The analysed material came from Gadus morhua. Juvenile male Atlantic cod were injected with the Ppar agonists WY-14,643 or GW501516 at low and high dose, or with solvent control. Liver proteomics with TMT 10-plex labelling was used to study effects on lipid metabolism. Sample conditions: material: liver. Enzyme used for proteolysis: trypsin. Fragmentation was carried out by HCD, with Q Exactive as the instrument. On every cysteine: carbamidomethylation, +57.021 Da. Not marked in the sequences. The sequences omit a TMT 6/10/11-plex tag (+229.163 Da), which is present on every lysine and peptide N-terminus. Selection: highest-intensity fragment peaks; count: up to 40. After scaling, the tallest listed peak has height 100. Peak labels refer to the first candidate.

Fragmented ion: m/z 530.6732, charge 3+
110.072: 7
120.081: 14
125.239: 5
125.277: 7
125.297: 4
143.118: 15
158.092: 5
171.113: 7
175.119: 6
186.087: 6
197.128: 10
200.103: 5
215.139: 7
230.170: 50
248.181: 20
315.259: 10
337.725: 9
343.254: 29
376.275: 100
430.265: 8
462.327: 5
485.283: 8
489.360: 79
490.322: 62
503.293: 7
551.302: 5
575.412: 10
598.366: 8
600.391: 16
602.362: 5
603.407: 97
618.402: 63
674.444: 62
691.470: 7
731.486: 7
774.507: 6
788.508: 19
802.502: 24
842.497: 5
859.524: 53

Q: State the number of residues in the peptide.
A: Number of residues: 10.

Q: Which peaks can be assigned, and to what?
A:
- y1, 376.275
- b3, 603.407
- y2, 489.360
- y3, 618.402
- b2, 490.322
- b4, 674.444
- b6, 859.524
- tag ion, 230.170
- b1, 343.254
- b5, 802.502
- y5, 788.508
- y3-H2O, 600.391
- internal-GL-CO, 143.118
- Imm-F, 120.081
- a1, 315.259
- a3, 575.412
- internal-GL, 171.113
- y4, 731.486
- a5, 774.507
- internal-QG, 186.087
- internal-AQ, 200.103
- b6-NH3, 842.497
- a2, 462.327
- internal-QG-CO, 158.092

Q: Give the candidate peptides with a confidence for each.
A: IFLAQGLELK, 99%

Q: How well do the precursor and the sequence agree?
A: The error is +1.2 ppm relative to the theoretical m/z of 530.6725.

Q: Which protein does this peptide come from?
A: Serpin domain-containing protein (A0A8C4ZCE2), residues 178 to 187; number of other genes with the same peptide: 2.

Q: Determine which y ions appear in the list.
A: y1, y2, y3, y4 and y5.